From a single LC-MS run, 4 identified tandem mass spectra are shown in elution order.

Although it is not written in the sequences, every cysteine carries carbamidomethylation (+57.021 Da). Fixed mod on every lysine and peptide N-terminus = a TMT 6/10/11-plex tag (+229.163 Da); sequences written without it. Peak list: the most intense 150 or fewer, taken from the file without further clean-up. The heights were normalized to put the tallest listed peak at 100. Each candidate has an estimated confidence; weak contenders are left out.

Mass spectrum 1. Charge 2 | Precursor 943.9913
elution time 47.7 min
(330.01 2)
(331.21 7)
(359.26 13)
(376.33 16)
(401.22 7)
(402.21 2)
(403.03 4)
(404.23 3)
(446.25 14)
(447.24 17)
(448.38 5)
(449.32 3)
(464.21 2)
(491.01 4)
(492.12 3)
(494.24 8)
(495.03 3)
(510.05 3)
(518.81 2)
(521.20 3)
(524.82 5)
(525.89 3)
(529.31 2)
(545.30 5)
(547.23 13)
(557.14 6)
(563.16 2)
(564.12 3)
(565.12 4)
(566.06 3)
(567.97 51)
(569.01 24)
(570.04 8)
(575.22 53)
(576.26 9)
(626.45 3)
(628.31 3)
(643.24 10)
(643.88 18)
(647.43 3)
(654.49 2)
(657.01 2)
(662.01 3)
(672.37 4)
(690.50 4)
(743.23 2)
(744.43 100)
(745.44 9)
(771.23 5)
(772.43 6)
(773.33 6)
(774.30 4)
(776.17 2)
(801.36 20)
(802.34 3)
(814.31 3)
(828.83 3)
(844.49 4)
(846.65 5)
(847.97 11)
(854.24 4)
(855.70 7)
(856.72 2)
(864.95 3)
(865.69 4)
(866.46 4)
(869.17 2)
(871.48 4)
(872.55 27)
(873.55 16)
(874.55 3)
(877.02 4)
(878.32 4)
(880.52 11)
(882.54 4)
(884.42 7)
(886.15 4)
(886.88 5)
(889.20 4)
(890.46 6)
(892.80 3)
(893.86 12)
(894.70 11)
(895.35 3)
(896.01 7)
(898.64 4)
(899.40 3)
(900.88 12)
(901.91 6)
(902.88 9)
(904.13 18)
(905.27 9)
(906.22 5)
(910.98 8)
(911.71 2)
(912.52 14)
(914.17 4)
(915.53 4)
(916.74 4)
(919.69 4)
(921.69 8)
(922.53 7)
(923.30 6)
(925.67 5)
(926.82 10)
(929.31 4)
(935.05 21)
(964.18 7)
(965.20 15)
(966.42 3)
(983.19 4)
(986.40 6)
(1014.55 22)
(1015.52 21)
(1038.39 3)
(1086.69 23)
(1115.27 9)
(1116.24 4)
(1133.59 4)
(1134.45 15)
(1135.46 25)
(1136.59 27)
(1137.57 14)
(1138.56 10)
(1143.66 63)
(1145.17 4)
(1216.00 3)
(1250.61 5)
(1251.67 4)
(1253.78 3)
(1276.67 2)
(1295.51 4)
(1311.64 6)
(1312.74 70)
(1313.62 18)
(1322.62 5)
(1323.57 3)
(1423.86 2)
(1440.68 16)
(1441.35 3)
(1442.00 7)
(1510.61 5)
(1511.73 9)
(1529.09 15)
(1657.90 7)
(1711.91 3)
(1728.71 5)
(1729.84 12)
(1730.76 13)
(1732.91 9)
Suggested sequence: ESEPQ[Deamidated]AAAEPAEAK (0.98)
Mass error: +0.3 ppm; Backbone bonds with an ion: 12 of 13; From protein: Brain acid soluble protein 1 (BASP1, P80723)
What each peak is: 331.21 is a(1), 359.26 is b(1), 376.33 is y(1), 446.25 is b(2), 447.24 is y(2), 448.38 is y(2) M+1, 547.23 is a(3), 575.22 is b(3), 647.43 is y(4), 654.49 is b(4)-H2O, 672.37 is b(4), 744.43 is y(5), 745.44 is y(5) M+1, 801.36 is b(5), 802.34 is b(5) M+1, 844.49 is a(6), 872.55 is b(6), 935.05 is parent-H2O 2+, 1014.55 is b(8), 1086.69 is y(9), 1143.66 is b(9), 1311.64 is b(11), 1312.74 is y(11), 1313.62 is y(11) M+1, 1440.68 is b(12), 1511.73 is b(13)

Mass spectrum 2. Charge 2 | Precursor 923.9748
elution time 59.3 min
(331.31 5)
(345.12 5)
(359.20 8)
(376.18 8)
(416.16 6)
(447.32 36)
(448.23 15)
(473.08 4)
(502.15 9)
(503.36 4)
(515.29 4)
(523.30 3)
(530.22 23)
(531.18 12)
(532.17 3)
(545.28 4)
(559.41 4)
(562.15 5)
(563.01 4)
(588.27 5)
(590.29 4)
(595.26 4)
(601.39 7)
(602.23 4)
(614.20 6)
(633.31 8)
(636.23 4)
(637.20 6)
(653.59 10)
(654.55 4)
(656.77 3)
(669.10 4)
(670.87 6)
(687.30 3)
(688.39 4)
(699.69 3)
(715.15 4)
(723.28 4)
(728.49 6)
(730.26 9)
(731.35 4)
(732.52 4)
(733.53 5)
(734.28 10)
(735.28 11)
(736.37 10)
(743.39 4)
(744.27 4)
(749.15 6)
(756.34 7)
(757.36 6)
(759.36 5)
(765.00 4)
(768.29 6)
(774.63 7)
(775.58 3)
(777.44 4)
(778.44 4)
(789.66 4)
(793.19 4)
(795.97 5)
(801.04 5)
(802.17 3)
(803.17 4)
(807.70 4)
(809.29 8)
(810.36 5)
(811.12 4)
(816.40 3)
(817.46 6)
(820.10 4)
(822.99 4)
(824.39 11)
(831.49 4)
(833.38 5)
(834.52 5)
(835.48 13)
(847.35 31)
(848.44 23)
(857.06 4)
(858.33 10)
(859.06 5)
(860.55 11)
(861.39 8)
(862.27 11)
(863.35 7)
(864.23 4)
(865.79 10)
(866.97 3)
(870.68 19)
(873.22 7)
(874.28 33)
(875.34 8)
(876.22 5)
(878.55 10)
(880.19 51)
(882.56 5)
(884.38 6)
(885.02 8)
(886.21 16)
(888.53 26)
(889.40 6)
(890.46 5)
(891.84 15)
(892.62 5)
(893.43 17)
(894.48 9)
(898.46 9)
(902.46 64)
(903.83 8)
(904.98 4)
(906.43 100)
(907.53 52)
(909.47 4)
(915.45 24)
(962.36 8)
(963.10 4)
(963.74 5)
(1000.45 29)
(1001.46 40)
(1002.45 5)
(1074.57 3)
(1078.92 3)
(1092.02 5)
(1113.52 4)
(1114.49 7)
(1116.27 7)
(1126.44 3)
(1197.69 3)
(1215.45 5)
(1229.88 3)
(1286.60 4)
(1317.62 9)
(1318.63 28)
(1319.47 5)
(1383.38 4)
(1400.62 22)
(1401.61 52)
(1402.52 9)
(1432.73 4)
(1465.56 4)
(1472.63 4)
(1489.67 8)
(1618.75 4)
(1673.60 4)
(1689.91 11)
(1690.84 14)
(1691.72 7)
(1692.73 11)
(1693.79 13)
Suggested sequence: EGNPEEDLTADKA (0.99)
Mass error: -0.6 ppm; Backbone bonds with an ion: 8 of 12; From protein: Macrophage-capping protein (CAPG, P40121)
What each peak is: 359.20 is b(1), 416.16 is b(2), 447.32 is y(2), 502.15 is a(3), 530.22 is b(3), 545.28 is y(3)-NH3, 633.31 is y(4), 734.28 is y(5), 756.34 is b(5), 847.35 is y(6), 1000.45 is b(7), 1074.57 is y(8)-NH3, 1113.52 is b(8), 1317.62 is y(10), 1400.62 is b(11)

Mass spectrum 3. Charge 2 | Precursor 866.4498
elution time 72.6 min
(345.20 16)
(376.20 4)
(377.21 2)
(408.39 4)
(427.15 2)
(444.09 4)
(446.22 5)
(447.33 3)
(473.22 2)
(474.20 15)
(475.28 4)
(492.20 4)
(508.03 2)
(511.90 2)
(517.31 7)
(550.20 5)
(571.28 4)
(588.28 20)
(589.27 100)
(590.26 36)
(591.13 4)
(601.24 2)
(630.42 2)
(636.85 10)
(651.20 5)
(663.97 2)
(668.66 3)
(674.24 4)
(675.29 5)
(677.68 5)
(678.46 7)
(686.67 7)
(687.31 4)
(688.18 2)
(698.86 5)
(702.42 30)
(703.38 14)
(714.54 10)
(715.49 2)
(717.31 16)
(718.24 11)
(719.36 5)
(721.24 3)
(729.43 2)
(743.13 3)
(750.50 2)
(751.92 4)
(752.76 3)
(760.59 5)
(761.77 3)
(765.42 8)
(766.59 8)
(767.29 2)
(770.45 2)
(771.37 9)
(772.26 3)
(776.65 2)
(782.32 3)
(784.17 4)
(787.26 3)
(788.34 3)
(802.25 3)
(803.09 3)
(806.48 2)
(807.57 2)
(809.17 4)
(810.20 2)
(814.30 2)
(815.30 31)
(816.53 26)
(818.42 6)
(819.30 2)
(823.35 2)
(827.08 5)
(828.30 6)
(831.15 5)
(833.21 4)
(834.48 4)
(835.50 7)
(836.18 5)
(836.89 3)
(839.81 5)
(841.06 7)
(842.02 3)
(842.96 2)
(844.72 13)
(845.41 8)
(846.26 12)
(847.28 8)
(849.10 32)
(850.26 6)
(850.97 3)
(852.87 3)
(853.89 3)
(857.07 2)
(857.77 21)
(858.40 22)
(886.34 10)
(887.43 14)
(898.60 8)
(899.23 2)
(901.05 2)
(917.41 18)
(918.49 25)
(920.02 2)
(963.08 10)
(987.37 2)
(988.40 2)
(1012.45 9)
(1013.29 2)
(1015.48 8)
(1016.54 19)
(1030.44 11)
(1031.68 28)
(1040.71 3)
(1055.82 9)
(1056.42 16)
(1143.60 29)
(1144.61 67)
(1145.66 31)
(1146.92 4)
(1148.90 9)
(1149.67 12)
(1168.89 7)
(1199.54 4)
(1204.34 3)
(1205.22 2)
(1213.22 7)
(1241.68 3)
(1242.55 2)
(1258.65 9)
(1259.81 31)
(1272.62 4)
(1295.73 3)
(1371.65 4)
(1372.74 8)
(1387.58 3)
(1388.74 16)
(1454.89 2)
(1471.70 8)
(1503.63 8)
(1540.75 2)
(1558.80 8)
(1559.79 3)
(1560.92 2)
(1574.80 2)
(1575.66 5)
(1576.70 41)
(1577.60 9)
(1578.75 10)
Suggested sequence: DEDIIAEENIVSR (0.99)
Mass error: -2.3 ppm; Backbone bonds with an ion: 9 of 12; From protein: Complement C3 (C3, P01024)
What each peak is: 345.20 is b(1), 446.22 is a(2), 474.20 is b(2) or y(4), 588.28 is y(5), 589.27 is b(3), 590.26 is b(3) M+1, 702.42 is b(4), 703.38 is b(4) M+1, 717.31 is y(6), 815.30 is b(5), 846.26 is y(7), 847.28 is y(7) M+1, 886.34 is b(6), 917.41 is y(8), 1012.45 is y(9)-H2O, 1013.29 is y(9)-H2O M+1, 1015.48 is b(7), 1030.44 is y(9), 1143.60 is y(10), 1144.61 is b(8), 1145.66 is b(8) M+1, 1258.65 is y(11), 1371.65 is b(10), 1387.58 is y(12), 1540.75 is b(12)-NH3

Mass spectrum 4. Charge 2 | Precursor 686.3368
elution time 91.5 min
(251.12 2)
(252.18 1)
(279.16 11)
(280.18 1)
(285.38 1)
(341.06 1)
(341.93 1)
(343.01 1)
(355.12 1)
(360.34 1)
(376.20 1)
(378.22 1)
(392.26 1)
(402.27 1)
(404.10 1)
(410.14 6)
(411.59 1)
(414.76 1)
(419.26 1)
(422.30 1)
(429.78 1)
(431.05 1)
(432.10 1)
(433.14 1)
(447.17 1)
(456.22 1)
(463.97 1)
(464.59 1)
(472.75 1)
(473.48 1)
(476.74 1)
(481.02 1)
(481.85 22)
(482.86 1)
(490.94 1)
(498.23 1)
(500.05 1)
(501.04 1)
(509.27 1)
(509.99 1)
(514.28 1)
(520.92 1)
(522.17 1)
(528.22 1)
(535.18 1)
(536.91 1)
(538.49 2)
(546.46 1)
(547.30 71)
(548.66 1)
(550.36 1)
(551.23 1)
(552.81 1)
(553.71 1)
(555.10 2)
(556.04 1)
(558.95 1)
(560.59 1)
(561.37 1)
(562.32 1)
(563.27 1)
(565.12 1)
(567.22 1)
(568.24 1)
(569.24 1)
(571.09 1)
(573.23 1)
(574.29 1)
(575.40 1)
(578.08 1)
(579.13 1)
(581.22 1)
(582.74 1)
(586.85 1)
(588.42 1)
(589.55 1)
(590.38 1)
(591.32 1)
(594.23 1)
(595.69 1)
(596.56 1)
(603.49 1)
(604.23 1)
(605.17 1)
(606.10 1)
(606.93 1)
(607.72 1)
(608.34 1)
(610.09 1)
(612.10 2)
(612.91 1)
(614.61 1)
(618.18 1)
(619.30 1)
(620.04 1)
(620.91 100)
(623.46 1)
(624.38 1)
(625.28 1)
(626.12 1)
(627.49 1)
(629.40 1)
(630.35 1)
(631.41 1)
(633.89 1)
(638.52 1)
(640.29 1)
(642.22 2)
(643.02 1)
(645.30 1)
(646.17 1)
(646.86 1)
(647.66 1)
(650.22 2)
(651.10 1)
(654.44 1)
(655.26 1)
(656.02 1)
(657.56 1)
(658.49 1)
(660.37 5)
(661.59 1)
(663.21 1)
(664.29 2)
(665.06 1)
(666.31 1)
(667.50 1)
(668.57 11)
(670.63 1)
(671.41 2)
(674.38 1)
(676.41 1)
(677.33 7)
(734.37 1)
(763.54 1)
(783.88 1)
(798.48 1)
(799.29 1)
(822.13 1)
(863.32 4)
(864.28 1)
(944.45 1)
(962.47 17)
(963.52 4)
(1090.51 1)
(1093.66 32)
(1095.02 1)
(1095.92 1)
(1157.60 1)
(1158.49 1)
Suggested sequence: SSSNEEVMFL (0.90)
Mass error: -0.0 ppm; Backbone bonds with an ion: 2 of 9; From protein: Alpha-2-macroglobulin (A2M, P01023)
What each peak is: 279.16 is y(2), 410.14 is y(3), 677.33 is parent-H2O 2+, 962.47 is b(7), 963.52 is b(7) M+1, 1093.66 is b(8)

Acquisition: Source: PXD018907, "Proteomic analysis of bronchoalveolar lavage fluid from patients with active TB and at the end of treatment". This one is from Homo sapiens. Experimental condition: material: bronchoalveolar lavage fluid supernatant; mixed groups: active TB pretreatment and end of treatment in one TMT set; extract: albumin and IgG depleted, C18 StageTip fractionated peptides; fraction: fraction 1. The digestion used trypsin. Instrument: Orbitrap Fusion Lumos; fragmentation: CID. Fragment masses are of low resolution, good to about 0.5 m/z.